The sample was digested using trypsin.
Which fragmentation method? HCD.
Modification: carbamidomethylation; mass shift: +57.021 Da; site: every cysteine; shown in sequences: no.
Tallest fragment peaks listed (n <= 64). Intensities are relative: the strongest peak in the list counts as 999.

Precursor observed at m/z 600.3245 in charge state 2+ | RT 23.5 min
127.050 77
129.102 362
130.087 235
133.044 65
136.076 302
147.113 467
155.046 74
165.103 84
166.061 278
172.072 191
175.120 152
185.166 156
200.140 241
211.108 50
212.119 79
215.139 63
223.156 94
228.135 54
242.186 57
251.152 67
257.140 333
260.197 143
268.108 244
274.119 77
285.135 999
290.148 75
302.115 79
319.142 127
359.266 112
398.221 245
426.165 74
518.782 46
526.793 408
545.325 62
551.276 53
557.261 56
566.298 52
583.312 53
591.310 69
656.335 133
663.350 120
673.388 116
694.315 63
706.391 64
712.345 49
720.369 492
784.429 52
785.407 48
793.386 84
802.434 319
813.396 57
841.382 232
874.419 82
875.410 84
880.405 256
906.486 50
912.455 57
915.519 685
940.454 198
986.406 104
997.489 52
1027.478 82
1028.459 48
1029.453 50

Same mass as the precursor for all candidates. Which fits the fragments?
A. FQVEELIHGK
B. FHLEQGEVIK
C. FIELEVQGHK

B, peptide FHLEQGEVIK. Per candidate, the matched b and y ions number 2 for A, 13 for B and 2 for C.

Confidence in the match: high
Explained peaks: b2 (285.135), y8 (915.519), y1 (147.113), y9²⁺ (526.793), y1-H2O (129.102), a2 (257.140), y7 (802.434), b3 (398.221), y1-NH3 (130.087), b7 (841.382), b8 (940.454), y2 (260.197), y6 (673.388), y3 (359.266), int(HL-CO) (223.156), int(HL) (251.152), y5 (545.325), y2-H2O (242.186), a8 (912.455), a7 (813.396), y7-H2O (784.429), b6 (712.345), y7-NH3 (785.407)